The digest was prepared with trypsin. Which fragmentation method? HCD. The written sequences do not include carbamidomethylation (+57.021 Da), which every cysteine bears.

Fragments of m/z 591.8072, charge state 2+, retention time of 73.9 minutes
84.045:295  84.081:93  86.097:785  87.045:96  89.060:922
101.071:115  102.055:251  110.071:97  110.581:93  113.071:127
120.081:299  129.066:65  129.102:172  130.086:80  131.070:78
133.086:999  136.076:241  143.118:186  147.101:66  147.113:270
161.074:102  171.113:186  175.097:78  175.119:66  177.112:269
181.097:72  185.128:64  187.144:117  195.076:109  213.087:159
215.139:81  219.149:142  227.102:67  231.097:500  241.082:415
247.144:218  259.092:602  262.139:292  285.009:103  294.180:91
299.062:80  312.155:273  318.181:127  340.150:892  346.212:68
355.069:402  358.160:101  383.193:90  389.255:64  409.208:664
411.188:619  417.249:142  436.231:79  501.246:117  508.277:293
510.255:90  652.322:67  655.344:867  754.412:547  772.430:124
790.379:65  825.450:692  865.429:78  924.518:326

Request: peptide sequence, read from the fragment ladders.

The precursor is at m/z 591.8072, its charge is 2+, and its neutral mass is 1181.600 Da.

The y ladder begins at 19.018 (water plus a proton) and is read from the C-terminus:
y1 147.113: +128.095 = K
y2 262.139: +115.026 = D
y3 409.208: +147.069 = F
y4 508.277: +99.069 = V
y5 655.344: +147.067 = F
y6 754.412: +99.068 = V
y7 825.450: +71.038 = A
y8 924.518: +99.068 = V
Delta mass, final y ion to intact peptide (MH+): 258.09 = tentatively E + E

From a start of one proton (1.007), the b ions read from the N-terminal end:
b2 259.092: +258.085 = tentatively E + E
b3 358.160: +99.068 = V

Putting the steps together: (258.085 Da)VAVFVFDK. This is not a full sequence.

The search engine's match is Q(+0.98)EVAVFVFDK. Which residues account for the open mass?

258.085 Da is Q(+0.98)E, whose residues add up to 258.085.
Calculated mass 1181.597 Da; observed 1181.600 Da.

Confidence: 99%
Fragment assignments:
84.045,immonium E-H2O
84.081,immonium K-NH3
102.055,a1
120.081,immonium F
129.102,y1-H2O
130.086,y1-NH3
143.118,int VA-CO
147.113,y1
171.113,int VA
219.149,int VF-CO
231.097,a2
241.082,b2-H2O
247.144,int VF
259.092,b2
262.139,y2
318.181,int AVF
340.150,b3-H2O
346.212,int VFV
358.160,b3
409.208,y3
411.188,b4-H2O
417.249,int VAVF
508.277,y4
510.255,b5-H2O
655.344,y5
754.412,y6
825.450,y7
924.518,y8